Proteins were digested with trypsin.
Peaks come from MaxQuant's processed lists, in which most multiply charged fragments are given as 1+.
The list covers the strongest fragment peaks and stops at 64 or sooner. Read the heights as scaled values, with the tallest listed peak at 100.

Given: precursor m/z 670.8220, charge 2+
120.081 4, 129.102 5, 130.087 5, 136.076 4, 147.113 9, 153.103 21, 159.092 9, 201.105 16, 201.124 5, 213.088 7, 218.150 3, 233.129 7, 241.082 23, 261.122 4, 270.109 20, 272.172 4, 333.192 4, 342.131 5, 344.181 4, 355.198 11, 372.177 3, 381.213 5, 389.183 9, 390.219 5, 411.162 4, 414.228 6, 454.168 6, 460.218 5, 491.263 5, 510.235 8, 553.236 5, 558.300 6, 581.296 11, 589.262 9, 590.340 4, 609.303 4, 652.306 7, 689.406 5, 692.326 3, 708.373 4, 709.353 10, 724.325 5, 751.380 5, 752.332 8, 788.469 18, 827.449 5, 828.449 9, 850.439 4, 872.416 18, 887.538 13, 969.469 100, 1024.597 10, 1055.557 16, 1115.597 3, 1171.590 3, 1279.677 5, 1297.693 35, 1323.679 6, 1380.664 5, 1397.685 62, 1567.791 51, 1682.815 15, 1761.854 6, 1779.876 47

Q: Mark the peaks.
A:
y1 +K 147.11
y2 +A 218.15
y3 +Y 381.21
y5 +AE 581.30
y6 +Q 709.35
y7 +Y 872.42
y8 +P 969.47
b3 +[Acetyl]-TDL 372.18
y1-H2O 129.10
y1-NH3 130.09
y2-NH3 201.12
y6-NH3 692.33
b2-H2O 241.08
a3 344.18
internal PYQ 389.18
internal PYQA 460.22
internal PYQAE 589.26
internal PYQAEY 752.33
imm Y 136.08

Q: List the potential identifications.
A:
1) [Acetyl]-TDLPYQAEYAK (0.99)

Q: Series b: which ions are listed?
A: b3.